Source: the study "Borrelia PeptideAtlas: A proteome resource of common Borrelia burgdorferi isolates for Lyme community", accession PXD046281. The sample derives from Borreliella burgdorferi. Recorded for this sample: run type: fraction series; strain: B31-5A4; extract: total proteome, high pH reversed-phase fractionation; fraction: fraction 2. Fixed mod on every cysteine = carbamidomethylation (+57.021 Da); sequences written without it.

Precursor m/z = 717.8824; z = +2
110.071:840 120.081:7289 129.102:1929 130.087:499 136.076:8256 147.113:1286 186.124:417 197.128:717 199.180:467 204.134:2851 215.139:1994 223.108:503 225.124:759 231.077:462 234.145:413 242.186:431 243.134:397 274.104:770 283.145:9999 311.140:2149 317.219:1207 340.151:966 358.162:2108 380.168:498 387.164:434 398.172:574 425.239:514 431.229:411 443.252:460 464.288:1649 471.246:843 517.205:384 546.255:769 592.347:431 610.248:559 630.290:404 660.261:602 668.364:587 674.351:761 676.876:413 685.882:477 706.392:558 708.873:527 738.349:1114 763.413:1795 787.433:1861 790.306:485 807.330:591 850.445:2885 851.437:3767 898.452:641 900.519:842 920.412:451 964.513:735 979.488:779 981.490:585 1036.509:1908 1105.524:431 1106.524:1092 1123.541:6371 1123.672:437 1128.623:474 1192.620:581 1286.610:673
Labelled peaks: {"147.113": "y1", "234.145": "y2", "610.248": "y5", "738.349": "y6", "851.437": "y7", "964.513": "y8", "1192.620": "y10", "243.134": "b2", "358.162": "b3", "471.246": "b4", "129.102": "y1-H2O", "130.087": "y1-NH3", "431.229": "y4-CH4SO", "546.255": "y5-CH4SO", "674.351": "y6-CH4SO", "787.433": "y7-CH4SO", "900.519": "y8-CH4SO", "1128.623": "y10-CH4SO", "225.124": "b2-H2O", "340.151": "b3-H2O", "215.139": "a2", "443.252": "a4", "685.882": "parent-CH4SO++", "708.873": "parent-H2O++"}
Peptide call: ELDLILKDM[Oxidation]NSK
Confidence in the match: 0.99
Modified residues: oxidation on M9 | Elemental formula: C61H107N15O22S | Calculated mass: 1433.7436 Da | Precursor error: +4.6 ppm | Intensity explained: 28% | Bond coverage: 8 of 11 | Measured neutral mass: 1433.750 Da | Stretches of unproven order: E1-L2, D8-N10